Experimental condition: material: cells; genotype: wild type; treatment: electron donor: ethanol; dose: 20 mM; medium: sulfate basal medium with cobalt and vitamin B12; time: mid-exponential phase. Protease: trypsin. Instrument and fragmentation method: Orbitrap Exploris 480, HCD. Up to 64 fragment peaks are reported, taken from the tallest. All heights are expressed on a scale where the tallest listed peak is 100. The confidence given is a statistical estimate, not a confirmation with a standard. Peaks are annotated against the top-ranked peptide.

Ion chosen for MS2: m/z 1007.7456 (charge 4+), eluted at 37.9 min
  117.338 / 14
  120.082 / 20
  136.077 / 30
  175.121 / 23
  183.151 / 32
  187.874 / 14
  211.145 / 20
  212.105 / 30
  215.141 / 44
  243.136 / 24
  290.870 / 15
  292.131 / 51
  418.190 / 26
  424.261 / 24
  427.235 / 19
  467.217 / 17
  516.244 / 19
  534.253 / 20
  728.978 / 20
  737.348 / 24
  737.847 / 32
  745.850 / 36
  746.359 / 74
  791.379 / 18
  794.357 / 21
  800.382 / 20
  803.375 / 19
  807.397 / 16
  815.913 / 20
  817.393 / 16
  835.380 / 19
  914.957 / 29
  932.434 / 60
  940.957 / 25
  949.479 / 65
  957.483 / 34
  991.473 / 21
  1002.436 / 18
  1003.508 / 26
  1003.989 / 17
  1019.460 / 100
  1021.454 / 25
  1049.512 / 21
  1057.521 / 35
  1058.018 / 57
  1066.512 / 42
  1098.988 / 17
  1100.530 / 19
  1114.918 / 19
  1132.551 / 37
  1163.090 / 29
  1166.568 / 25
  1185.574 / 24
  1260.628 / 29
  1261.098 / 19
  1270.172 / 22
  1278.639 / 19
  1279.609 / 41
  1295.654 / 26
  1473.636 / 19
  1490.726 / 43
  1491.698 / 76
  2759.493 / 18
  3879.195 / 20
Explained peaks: 175.121 = y1 +R; 835.380 = y6; 418.190 = y6^2; 932.434 = y7 +P; 1019.460 = y8 +S; 1132.551 = y9 +I; 1279.609 = y10 +F; 1490.726 = y12 +PN; 745.850 = y12^2; 794.357 = y13^2 +N(-nh3); 1100.530 = y19^2; 1185.574 = y21^2 +GI; 243.136 = b2 +EI; 534.253 = b4 +YQ; 817.393 = b6 +PW; 914.957 = b15^2; 1066.512 = b18^2 +STD; 1002.436 = y8-NH3; 737.348 = y12-NH3^2; 516.244 = b4-H2O; 800.382 = b6-NH3; 949.479 = b16-H2O^2; 1057.521 = b18-H2O^2; 1058.018 = b18-NH3^2; 1163.090 = b20-NH3^2; 1260.628 = b22-H2O^2; 1261.098 = b22-NH3^2; 215.141 = a2; 183.151 = internal PI-CO; 211.145 = internal PI; 212.105 = internal PN; 292.131 = internal YQ; 120.082 = F immonium; 136.077 = Y immonium; 737.847 = y12-NH3^2 M+1
Peptide matches: {"EIYQPWHTFKDNVGISTDPIVN(-nh3)PNFISPHNFMMR": 0.35}